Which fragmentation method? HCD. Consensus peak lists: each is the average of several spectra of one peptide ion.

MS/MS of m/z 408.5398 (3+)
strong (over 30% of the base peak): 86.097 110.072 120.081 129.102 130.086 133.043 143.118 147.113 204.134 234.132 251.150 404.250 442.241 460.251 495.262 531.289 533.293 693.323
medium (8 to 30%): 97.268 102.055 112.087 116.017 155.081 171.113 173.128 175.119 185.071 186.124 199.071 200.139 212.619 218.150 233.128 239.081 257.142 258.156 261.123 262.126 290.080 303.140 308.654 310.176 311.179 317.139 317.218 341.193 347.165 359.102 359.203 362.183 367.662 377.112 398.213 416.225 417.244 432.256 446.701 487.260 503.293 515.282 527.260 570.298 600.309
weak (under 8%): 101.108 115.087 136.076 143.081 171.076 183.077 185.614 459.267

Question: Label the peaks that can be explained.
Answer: 147.11 y1, 204.13 y2, 317.22 y3, 404.25 y4, 533.29 y5, 693.32 y6, 347.17 y6++, 258.16 b2, 359.20 b3, 460.25 b4, 531.29 b5, 129.10 y1-H2O, 130.09 y1-NH3, 186.12 y2-H2O, 515.28 y5-H2O, 341.19 b3-H2O, 442.24 b4-H2O, 257.14 b5-H2O++, 432.26 a4, 503.29 a5, 359.10 int C[Carbamidomethyl]ES-H2O, 377.11 int C[Carbamidomethyl]ES, 86.10 imm. L/I, 101.11 imm. K, 102.06 imm. E, 112.09 imm. R-NH3, 133.04 imm. C(cam)

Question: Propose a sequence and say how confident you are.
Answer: RTTTAC[Carbamidomethyl]ESLGK - 99%

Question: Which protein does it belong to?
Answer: Undecaprenyl-phosphate 4-deoxy-4-formamido-L-arabinose transferase (arnC, P77757), residues 29 to 39.

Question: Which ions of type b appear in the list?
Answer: b2, b3, b4 and b5.